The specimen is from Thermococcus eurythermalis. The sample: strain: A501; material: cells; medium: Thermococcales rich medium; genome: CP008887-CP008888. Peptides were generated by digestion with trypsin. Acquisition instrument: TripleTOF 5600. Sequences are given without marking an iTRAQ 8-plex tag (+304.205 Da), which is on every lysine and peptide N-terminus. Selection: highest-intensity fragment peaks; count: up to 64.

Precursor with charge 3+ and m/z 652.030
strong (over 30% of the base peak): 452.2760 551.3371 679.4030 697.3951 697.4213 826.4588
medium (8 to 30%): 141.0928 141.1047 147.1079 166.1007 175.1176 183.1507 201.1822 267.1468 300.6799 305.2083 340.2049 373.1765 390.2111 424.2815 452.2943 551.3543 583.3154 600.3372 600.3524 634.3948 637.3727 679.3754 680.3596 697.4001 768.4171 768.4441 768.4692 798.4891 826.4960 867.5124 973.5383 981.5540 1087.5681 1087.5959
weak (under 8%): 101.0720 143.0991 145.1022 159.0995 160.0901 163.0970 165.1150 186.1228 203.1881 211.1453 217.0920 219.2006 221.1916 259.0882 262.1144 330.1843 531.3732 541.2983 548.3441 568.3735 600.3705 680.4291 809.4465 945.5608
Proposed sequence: FVQFFNVAPPITNR
Conf.: 99%
Modified residues: only the fixed ones
Elemental formula: C86[13C]7H140N23[15N]O22
Monoisotopic mass: 1953.0779 Da
Matched intensity: 42%
Bonds covered: 11 of 13
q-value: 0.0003
Protein's organism: Thermococcus eurythermalis
Assigned peaks: 101.07 [Q immonium]; 175.12 [y1]; 300.68 [y5^2]; 340.20 [y6-H2O^2]; 373.18 [y3-NH3]; 390.21 [y3]; 424.28 [a1]; 452.28 [b1]; 551.35 [b2]; 583.32 [y5-NH3]; 600.35 [y5]; 679.40 [b3]; 697.40 [y6]; 768.44 [y7]; 798.49 [a4]; 809.45 [b4-NH3]; 826.50 [b4]; 867.51 [y8]; 945.56 [a5]; 973.54 [b5]; 981.55 [y9]; 1087.60 [b6]